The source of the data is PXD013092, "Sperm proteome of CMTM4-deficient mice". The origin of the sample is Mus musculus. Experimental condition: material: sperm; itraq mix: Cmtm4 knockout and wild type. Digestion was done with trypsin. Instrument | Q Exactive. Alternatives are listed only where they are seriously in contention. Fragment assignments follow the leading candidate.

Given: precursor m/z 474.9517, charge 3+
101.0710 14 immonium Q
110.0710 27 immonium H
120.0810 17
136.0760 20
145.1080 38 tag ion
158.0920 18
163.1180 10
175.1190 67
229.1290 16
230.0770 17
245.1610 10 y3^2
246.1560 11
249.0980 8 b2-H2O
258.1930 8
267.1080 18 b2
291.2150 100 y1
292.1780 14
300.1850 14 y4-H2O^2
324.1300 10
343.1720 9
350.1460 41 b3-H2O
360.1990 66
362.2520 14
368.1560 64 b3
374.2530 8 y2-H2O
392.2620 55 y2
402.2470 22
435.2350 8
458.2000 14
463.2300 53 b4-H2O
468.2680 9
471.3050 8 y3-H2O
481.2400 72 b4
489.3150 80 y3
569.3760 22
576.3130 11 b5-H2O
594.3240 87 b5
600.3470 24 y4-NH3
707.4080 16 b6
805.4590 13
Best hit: [+42.0106]-SHTILLVQPTK[+144.1021], 99%
Modifications: acetylation on the N-terminus and an iTRAQ 4-plex tag on K11; Formula: C62[13C]3H111N16[15N]O18; Theoretical neutral mass: 1421.8364 Da; Error: -2.2 ppm; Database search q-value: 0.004; Protein: Enhancer of rudimentary homolog (Erh, P84089); Measured neutral mass: 1421.833 Da